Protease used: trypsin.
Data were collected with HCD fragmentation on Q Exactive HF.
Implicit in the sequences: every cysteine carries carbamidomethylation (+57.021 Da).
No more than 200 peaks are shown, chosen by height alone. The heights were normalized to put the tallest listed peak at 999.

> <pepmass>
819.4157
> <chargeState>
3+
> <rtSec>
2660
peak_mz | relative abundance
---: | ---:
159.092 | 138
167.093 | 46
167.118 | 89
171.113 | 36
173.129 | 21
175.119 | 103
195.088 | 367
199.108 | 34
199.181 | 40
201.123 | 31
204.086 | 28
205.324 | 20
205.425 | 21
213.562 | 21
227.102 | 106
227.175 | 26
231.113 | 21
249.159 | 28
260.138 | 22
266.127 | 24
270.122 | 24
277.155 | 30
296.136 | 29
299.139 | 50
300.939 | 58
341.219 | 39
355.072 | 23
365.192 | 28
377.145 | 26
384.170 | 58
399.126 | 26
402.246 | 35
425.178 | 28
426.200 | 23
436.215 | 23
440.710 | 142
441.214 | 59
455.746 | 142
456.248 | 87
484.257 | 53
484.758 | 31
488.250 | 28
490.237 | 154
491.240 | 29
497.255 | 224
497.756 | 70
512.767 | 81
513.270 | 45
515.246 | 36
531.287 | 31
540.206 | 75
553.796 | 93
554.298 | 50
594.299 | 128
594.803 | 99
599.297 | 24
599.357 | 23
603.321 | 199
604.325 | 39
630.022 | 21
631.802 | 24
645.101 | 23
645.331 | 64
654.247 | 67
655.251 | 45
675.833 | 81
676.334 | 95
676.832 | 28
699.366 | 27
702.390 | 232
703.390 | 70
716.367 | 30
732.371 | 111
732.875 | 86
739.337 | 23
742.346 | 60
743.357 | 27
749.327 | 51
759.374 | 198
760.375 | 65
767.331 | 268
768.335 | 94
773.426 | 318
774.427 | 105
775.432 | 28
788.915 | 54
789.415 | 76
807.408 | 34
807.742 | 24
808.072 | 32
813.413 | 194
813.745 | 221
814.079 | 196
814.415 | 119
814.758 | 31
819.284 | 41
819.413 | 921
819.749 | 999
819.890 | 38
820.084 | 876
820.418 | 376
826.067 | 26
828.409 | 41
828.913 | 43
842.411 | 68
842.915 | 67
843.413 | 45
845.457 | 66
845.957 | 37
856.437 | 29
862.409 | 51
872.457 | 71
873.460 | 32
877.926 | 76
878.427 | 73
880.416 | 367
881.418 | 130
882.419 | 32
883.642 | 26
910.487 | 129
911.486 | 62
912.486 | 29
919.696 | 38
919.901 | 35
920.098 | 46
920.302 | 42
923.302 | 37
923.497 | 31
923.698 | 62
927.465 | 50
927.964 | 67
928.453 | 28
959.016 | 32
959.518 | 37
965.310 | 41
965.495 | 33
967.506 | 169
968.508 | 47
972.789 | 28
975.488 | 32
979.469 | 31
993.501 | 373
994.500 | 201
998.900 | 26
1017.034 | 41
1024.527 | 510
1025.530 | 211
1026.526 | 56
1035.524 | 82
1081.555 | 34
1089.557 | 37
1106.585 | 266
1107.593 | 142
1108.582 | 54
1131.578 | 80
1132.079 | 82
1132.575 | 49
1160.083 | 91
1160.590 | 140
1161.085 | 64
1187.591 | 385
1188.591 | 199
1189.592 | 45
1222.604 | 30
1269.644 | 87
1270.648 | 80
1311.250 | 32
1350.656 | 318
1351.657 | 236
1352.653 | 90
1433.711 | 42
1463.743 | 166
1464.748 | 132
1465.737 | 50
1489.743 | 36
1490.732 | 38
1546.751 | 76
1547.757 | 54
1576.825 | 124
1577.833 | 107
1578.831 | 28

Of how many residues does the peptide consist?
It contains 22 residues.

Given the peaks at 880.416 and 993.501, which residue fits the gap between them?
The match is leucine or isoleucine (L/I): gap 113.085, residue mass 113.084.

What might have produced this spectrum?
{"HGTEDNLIIIYYGGHAVINNSR": "firm"}

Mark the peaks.
175.12 y1, 490.24 y4, 603.32 y5, 702.39 y6, 773.43 y7, 910.49 y8, 455.75 y8 2+, 967.51 y9, 484.26 y9 2+, 1024.53 y10, 512.77 y10 2+, 1187.59 y11, 594.30 y11 2+, 1350.66 y12, 675.83 y12 2+, 1463.74 y13, 732.37 y13 2+, 1576.83 y14, 788.92 y14 2+, 845.46 y15 2+, 959.02 y17 2+, 1131.58 y20 2+, 1160.08 y21 2+, 195.09 b2, 296.14 b3, 425.18 b4, 540.21 b5, 654.25 b6, 767.33 b7, 384.17 b7 2+, 880.42 b8, 440.71 b8 2+, 993.50 b9, 497.26 b9 2+, 1106.59 b10, 553.80 b10 2+, 1269.64 b11, 1489.74 b13, 1546.75 b14, 842.41 b15 2+, 877.93 b16 2+, 927.47 b17 2+, 204.09 b4-H2O 2+, 749.33 b7-H2O, 862.41 b8-H2O, 975.49 b9-H2O, 488.25 b9-H2O 2+, 1089.56 b10-NH3, 167.09 a2, 739.34 a7, 813.41 parent-H2O 3+, 819.41 parent 3+, 171.11 int AV, 199.18 int LI-CO, 227.18 int LI, 249.16 int IY-CO, 266.13 int GHA, 277.16 int IY, 341.22 int NLI, 365.19 int GHAV, 456.25 int DNLI, 441.21 b8 2+ M+1, 484.76 y9 2+ M+1, 491.24 y4 M+1, 497.76 b9 2+ M+1, 513.27 y10 2+ M+1, 554.30 b10 2+ M+1, 594.80 y11 2+ M+1, 604.33 y5 M+1, 655.25 b6 M+1, 676.33 y12 2+ M+1, 676.83 y12 2+ M+2, 703.39 y6 M+1, 732.88 y13 2+ M+1, 768.34 b7 M+1, 774.43 y7 M+1, 775.43 y7 M+2, 789.42 y14 2+ M+1, 813.75 parent-H2O 3+ M+1, 814.08 parent-H2O 3+ M+2, 814.42 parent-H2O 3+ M+3, 819.75 parent 3+ M+1, 820.08 parent 3+ M+2, 820.42 parent 3+ M+3, 842.92 b15 2+ M+1, 843.41 b15 2+ M+2, 845.96 y15 2+ M+1, 878.43 b16 2+ M+1, 881.42 b8 M+1, 882.42 b8 M+2, 911.49 y8 M+1, 912.49 y8 M+2, 927.96 b17 2+ M+1, 959.52 y17 2+ M+1, 968.51 y9 M+1, 994.50 b9 M+1, 1025.53 y10 M+1, 1026.53 y10 M+2, 1107.59 b10 M+1, 1132.08 y20 2+ M+1, 1132.58 y20 2+ M+2, 1160.59 y21 2+ M+1, 1161.09 y21 2+ M+2, 1188.59 y11 M+1, 1189.59 y11 M+2, 1270.65 b11 M+1, 1351.66 y12 M+1, 1352.65 y12 M+2, 1464.75 y13 M+1, 1547.76 b14 M+1, 1577.83 y14 M+1, 1578.83 y14 M+2